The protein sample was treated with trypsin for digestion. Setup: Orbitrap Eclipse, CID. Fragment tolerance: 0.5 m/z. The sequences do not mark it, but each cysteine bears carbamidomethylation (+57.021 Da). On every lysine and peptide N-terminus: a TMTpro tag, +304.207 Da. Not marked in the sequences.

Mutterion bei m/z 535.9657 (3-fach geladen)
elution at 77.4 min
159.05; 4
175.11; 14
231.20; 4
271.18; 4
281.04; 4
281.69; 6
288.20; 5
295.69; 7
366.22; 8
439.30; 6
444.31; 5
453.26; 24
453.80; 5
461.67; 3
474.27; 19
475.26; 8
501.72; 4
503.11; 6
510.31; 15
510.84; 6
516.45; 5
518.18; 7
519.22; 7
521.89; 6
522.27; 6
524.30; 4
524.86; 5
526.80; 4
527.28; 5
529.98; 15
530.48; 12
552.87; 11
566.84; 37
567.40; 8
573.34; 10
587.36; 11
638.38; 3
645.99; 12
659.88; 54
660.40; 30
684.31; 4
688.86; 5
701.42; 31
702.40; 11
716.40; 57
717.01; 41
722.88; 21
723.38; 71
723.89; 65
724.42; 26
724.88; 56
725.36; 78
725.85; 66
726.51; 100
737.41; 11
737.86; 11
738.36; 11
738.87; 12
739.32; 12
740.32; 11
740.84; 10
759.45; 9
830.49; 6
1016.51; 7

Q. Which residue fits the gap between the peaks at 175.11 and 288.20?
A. Taking the difference yields 113.09, in agreement with leucine or isoleucine (L/I), residue mass 113.08.

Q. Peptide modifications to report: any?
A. Negative.

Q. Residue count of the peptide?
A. The peptide has 9 residues.

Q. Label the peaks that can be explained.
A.
* 175.11 = y1 +R
* 288.20 = y2 +L
* 474.27 = y3 +W
* 587.36 = y4 +I
* 701.42 = y5 +N
* 830.49 = y6 +E
* 1016.51 = y7 +W
* 231.20 = b1 2+ +R
* 295.69 = b2 2+ +E
* 453.26 = b4 2+ +WE
* 510.31 = b5 2+ +N
* 566.84 = b6 2+ +I
* 659.88 = b7 2+ +W
* 716.40 = b8 2+ +L
* 271.18 = y2-NH3
* 759.45 = b3-NH3
* 573.34 = y8 2+ or b2-NH3
* 529.98 = prec-H2O 3+
* 159.05 = imm. W
* 475.26 = y3 13C
* 702.40 = y5 13C

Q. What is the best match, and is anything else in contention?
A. REWENIWLR - 99%